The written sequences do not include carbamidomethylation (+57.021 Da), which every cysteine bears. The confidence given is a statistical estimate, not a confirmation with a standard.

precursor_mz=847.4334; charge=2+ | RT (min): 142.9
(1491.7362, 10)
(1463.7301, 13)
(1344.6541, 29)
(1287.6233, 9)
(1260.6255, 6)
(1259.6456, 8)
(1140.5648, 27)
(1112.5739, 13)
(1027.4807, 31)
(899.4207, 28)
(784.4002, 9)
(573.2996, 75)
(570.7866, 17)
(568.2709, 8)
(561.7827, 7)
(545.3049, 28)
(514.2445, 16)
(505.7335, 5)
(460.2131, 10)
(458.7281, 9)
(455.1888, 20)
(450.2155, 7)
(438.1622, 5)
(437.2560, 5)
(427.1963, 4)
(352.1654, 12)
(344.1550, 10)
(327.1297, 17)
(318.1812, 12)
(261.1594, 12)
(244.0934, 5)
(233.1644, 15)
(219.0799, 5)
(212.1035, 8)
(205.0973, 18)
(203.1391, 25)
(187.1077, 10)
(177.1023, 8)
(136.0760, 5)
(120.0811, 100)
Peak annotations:
y2+ +LA	203.14
b4+	460.21
b5+ +L	573.30
b7+ +PN	784.40
b8+ +D	899.42
b8++	450.22
b9+ +Q	1027.48
b9++	514.24
b10+ +L	1140.56
b10++	570.79
b11+ +F	1287.62
b12+ +G	1344.65
b13+ +F	1491.74
b9-NH3++	505.73
b10-H2O++	561.78
a5+	545.30
a10+	1112.57
a11+	1259.65
a13+	1463.73
int(FG-CO)	177.10
int(FG)	205.10
int(PN)	212.10
int(LF-CO)	233.16
int(DQ)	244.09
int(LF)	261.16
int(LFG)	318.18
int(PND)	327.13
int(FGF)	352.17
int(PNDQ)	455.19
int(PNDQL)	568.27
F immonium	120.08
Interpretation: RDTSLPNDQLFGFLA (almost certain, 99%)
Modified residues: none
Bonds covered: 9 of 14
Observed mass: 1692.852 Da

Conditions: Species listed for the study: Caenorhabditis elegans and Homo sapiens. Enzyme used for proteolysis: trypsin. Spectra were recorded on Q Exactive HF using HCD fragmentation.